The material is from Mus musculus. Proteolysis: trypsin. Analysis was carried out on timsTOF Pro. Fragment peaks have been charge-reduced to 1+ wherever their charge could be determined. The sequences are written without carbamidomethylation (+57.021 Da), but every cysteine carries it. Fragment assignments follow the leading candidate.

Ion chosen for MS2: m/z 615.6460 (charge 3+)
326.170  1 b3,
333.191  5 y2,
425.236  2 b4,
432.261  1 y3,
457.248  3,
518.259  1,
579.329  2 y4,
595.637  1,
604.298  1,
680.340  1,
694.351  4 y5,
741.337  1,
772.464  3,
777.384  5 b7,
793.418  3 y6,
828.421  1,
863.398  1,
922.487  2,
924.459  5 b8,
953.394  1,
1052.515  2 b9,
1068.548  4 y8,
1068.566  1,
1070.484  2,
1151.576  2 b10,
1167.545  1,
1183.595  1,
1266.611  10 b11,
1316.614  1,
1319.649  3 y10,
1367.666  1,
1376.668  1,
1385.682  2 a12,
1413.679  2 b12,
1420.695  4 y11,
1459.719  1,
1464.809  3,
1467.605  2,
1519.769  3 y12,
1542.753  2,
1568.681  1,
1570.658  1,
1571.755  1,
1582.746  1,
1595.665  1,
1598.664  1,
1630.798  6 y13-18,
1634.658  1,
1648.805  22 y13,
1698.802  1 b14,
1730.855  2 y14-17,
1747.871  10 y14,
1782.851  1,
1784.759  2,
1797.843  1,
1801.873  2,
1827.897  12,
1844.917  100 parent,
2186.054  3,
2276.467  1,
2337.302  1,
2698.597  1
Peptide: PVEVTHNFQVDFVWK (high)
Elemental formula: C88H125N21O23; Mass error: -5.2 ppm; Backbone bonds with an ion: 13 of 14; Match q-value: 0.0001; From protein: Regulator of nonsense transcripts 1 (Upf1, Q9EPU0); Position in protein: 408-422; Protein's organism: Mus musculus; Neutral mass: 1843.916 Da; Order taken from the database: H6-N7